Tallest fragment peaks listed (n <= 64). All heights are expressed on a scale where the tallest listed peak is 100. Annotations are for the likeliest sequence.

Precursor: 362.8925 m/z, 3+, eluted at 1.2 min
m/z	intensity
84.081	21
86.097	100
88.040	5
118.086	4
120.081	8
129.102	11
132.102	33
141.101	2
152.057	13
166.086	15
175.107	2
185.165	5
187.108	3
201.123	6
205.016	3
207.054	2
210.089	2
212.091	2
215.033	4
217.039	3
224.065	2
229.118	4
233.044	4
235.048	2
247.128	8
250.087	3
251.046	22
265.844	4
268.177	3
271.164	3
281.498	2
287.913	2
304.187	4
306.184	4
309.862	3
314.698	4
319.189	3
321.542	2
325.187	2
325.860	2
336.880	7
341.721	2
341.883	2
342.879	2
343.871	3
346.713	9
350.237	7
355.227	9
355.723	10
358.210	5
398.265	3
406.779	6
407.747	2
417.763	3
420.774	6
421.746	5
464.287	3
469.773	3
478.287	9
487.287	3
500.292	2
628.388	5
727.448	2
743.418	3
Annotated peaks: 132.102 y1 +L | 247.128 y2 +D | 500.292 b4 | 628.388 b5 +K | 314.698 b5²⁺ | 420.774 b7²⁺ +VI | 478.287 b8²⁺ +D | 229.118 y2-H2O | 268.177 b2-NH3 | 306.184 b5-NH3²⁺ | 355.227 b6-H2O²⁺ | 469.773 b8-NH3²⁺ | 84.081 imm. K-NH3 | 86.097 imm. L/I | 88.040 imm. D
Rank 1: KRNTKVIDL
Probability correct: 99%
Precursor error: -0.0 ppm
Matched intensity: 49%
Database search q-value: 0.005
Taxon: Homo sapiens
Measured neutral mass: 1085.656 Da
Order not fixed by the main ion series: K1-T4, V6-I7

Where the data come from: The sample was taken from Homo sapiens. Conditions of this sample: material: kidney tumour tissue; clinical group: renal cell carcinoma; extract: HLA class I immunopeptides (W6/32 immunoprecipitation); fraction: 2. Protease treatment was omitted before the peptides were measured. What were the spectra measured on? Q Exactive HF.